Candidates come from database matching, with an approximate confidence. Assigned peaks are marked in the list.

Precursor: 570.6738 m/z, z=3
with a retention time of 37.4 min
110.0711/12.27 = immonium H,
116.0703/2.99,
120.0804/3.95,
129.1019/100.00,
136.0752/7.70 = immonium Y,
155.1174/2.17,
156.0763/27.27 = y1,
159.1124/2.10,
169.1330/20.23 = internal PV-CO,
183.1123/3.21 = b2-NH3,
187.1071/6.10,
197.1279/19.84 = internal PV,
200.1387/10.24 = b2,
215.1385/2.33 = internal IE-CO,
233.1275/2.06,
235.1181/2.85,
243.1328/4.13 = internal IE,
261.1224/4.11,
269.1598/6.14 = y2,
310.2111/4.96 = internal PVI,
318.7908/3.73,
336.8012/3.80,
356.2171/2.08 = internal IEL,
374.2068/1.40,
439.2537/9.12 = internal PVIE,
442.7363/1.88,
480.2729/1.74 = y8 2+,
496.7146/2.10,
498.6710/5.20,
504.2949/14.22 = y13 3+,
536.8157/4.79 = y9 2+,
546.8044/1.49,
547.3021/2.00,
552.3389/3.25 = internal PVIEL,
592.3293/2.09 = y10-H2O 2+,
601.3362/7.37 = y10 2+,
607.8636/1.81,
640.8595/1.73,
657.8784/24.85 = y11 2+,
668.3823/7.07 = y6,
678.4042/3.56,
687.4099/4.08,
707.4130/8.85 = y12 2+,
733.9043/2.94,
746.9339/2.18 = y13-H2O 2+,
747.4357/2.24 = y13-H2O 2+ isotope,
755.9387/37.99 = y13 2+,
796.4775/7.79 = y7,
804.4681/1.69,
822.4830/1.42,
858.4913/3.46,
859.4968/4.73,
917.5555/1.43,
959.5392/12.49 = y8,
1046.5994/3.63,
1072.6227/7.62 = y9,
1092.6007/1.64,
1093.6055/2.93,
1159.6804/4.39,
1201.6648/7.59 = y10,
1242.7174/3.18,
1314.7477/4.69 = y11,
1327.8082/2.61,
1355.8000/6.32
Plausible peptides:
1) AKPVIELYKSRGVLH [0.99]
Modifications: none
Calculated monoisotopic mass: 1708.9988 Da
Error: +0.4 ppm
Share of listed intensity explained: 59%
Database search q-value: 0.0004
Protein's organism: Homo sapiens
Order not shown by the fragments: A1-K2, S10-V13

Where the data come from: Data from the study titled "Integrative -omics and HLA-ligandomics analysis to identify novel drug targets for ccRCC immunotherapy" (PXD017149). Origin (species): Homo sapiens. HLA class I (W6/32) and class II (Tü39, L243) peptide complexes immunoaffinity purified from tissue; peptides analysed by reversed-phase nanoLC-MS/MS on LTQ Orbitrap, five technical replicates per sample; Proteome Discoverer search, unspecific cleavage, 5% FDR. Sample conditions: material: tumor tissue; clinical group: clear cell renal cell carcinoma; extract: HLA class II peptides (Tü39 and L243 immunoprecipitation). No protease digestion was performed before the peptides were measured. The instrument was LTQ Orbitrap, and the fragmentation method was HCD.